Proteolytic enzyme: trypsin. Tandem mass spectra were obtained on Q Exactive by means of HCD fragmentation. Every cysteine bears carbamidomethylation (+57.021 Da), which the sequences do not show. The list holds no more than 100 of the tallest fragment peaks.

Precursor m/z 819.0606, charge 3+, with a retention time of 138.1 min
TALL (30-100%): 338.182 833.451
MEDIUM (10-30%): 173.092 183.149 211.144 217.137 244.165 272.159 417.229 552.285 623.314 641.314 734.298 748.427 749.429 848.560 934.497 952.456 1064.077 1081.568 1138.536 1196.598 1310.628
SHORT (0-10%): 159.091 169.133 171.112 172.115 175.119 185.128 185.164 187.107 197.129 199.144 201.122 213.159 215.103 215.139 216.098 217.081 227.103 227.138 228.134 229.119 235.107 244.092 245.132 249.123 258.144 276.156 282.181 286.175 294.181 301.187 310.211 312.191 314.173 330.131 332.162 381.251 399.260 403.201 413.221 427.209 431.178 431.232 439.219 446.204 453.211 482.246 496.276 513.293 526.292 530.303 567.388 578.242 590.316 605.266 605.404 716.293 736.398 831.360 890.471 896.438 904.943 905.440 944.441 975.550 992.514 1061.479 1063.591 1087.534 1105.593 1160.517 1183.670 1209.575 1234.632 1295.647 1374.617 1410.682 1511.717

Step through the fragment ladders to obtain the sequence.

Precursor m/z 819.0606 at 3+ works out to 2454.160 Da neutral mass.

Here is the y series, read from the C-terminus and starting from water plus a proton (19.018):
y1 175.119: +156.101 = R
y2 338.182: +163.063 = Y
y3 453.211: +115.029 = D
y4 552.285: +99.074 = V
y5 623.314: +71.029 = A
y6 736.398: +113.084 = L/I
y7 833.451: +97.053 = P
y8 934.497: +101.046 = T
y9 1081.568: +147.071 = F
y10 1196.598: +115.030 = D
y11 1295.647: +99.049 = V
y12 1410.682: +115.035 = D
y13 1511.717: +101.035 = T
Beyond the last y ion, up to the whole peptide (MH+): 943.45 = a stretch that the mass alone does not identify

Starting from a proton (1.007), the b series reads from the N-terminus:
b2 173.092: +172.085 = possibly A + T (order not shown)
b3 272.159: +99.067 = V
b4 403.201: +131.042 = M
b6 605.266: +202.065 = possibly A + M, or D + S (order not shown)
b7 734.298: +129.032 = E
b8 831.360: +97.062 = P
b9 944.441: +113.081 = L/I
b11 1160.517: +216.076 = possibly D + T, or E + S (order not shown)
b13 1374.617: +214.100 = possibly D + V (order not shown)

Combined: <172.085>VM<202.065>EPLTDVDFTPLAVDYR. These steps give only the mass of each gap. Each L may be isoleucine.

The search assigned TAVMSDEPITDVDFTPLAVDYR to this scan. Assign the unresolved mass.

Gap 172.085 -> TA (172.085)
Gap 202.065 -> SD (202.059)
The peptide's calculated mass is 2454.162 Da.

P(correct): 99%
Assignments:
mz,ion
175.119,y1
338.182,y2
453.211,y3
552.285,y4
623.314,y5
736.398,y6
833.451,y7
417.229,y7++
934.497,y8
1081.568,y9
1196.598,y10
1295.647,y11
1410.682,y12
1511.717,y13
173.092,b2
272.159,b3
403.201,b4
605.266,b6
734.298,b7
831.360,b8
944.441,b9
1160.517,b11
1374.617,b13
716.293,b7-H2O
244.165,a3
171.112,internal AV
183.149,internal PI-CO
185.128,internal LA
187.107,internal DV-CO
197.129,internal IT-H2O
211.144,internal PI
215.103,internal DV
215.139,internal IT
217.081,internal TD
227.103,internal EP
249.123,internal FT
282.181,internal PLA
294.181,internal PIT-H2O
312.191,internal PIT
330.131,internal DVD
381.251,internal PLAV
431.178,internal TDVD
496.276,internal PLAVD
641.314,internal PITDVD